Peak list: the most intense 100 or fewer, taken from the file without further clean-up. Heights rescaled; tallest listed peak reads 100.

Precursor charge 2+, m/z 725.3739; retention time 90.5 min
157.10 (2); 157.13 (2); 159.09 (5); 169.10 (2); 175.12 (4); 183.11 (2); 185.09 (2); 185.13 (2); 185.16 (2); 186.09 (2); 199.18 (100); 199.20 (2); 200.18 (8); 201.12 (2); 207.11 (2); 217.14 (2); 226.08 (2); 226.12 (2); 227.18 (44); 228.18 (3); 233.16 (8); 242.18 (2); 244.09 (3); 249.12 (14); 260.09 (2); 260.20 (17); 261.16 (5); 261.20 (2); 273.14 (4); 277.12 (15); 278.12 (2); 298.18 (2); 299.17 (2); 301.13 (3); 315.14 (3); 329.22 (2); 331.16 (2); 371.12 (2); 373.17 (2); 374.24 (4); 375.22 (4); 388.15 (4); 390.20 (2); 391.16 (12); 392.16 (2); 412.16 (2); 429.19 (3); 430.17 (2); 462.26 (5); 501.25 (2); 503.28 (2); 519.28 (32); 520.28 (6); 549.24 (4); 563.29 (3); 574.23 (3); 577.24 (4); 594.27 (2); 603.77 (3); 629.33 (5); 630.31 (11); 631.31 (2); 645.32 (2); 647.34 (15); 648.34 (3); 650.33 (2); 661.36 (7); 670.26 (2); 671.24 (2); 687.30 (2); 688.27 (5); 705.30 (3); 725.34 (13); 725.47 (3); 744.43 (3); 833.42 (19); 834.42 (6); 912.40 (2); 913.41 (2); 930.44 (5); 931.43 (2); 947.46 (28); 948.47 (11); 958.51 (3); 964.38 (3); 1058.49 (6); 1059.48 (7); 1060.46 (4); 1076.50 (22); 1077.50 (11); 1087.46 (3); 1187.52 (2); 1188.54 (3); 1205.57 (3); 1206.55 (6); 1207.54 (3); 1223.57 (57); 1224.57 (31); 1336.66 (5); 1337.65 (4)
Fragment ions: y2 = 260.20, y3 = 375.22, y4 = 462.26, y5 = 519.28, y6 = 647.34, y7 = 833.42, y8 = 947.46, y9 = 1076.50, y10 = 1223.57, y11 = 1336.66, b2 = 227.18, b3 = 374.24, y2-H2O = 242.18, y6-H2O = 629.33, y6-NH3 = 630.31, y8-NH3 = 930.44, y9-NH3 = 1059.48, y10-H2O = 1205.57, y10-NH3 = 1206.55, y10-NH3++ = 603.77, b9-NH3 = 1058.49, a2 = 199.18, int(EN-H2O) = 226.08, int(IF-CO) = 233.16, int(EN) = 244.09, int(FE-CO) = 249.12, int(GSD) = 260.09, int(IF) = 261.16, int(NW-CO) = 273.14, int(FE) = 277.12, int(NW) = 301.13, int(WQ) = 315.14, int(GSDL) = 373.17, int(QGSD) = 388.15, int(IFE) = 390.20, int(FEN) = 391.16, int(ENW-H2O) = 412.16, int(NWQ) = 429.19, int(ENW) = 430.17, int(FENW) = 577.24, Imm-W = 159.09, a2 isotope = 200.18, b2 isotope = 228.18, y2 isotope = 261.20, int(FE) isotope = 278.12, int(FEN) isotope = 392.16, y5 isotope = 520.28, y6-NH3 isotope = 631.31, y6 isotope = 648.34, y7 isotope = 834.42, y8 isotope = 948.47, y9 isotope = 1077.50, y10 isotope = 1224.57
Match: IIFENWQGSDLK, 99%
Molecular formula: C67H100N16O20
Cleavages seen: 10 of 11
Protein match: Chitinase domain-containing protein 1 (101745440, A0A8R2ARL8)

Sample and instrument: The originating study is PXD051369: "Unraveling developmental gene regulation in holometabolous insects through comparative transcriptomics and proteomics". Derived from Bombyx mori. The protease used was trypsin. Which instrument and fragmentation? Orbitrap Exploris 480 and HCD.